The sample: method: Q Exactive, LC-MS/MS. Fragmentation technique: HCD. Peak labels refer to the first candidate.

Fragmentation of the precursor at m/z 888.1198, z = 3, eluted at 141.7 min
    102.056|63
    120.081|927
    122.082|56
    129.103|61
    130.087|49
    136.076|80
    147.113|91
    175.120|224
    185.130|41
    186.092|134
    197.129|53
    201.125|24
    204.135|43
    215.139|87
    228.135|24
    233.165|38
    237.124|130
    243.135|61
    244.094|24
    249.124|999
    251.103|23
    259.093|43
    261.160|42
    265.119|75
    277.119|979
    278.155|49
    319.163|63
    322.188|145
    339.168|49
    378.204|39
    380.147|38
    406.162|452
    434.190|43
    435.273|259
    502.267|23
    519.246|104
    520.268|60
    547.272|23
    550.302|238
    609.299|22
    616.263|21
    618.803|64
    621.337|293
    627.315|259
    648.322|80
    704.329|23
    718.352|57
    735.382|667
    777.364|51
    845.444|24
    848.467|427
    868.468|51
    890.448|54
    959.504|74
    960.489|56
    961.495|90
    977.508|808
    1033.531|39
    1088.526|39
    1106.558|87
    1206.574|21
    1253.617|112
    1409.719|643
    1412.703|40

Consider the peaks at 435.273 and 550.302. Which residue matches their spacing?
The gap is 115.029, which matches aspartate (D), residue mass 115.027.

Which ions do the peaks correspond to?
{"102.056": "imm(E)", "120.081": "imm(F)", "136.076": "imm(Y)", "175.120": "y_1", "197.129": "int. IT-H2O", "201.125": "int. SI", "215.139": "int. IT", "228.135": "int. LN", "233.165": "int. LF-CO", "237.124": "int. YT-CO", "243.135": "int. EL", "249.124": "int. FE-CO", "259.093": "int. EE", "261.160": "int. LF", "265.119": "int. YT", "277.119": "int. FE", "322.188": "y_2", "406.162": "int. FEE", "435.273": "y_3", "519.246": "int. FEEL", "550.302": "y_4", "618.803": "b_11-NH3++", "621.337": "y_5", "627.315": "b_11++", "718.352": "y_6-NH3", "735.382": "y_6", "848.467": "y_7", "959.504": "y_8-H2O", "960.489": "y_8-NH3", "977.508": "y_8", "1088.526": "y_9-H2O", "1106.558": "y_9", "1253.617": "b_11", "1409.719": "b_12"}

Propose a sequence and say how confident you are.
(+42.01)-GVDFYTSITRARFEELNADLFR, 99%

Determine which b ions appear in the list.
b11 and b12.

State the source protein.
Heat shock-related 70 kDa protein 2 (HSPA2, P54652), residues 293 to 314.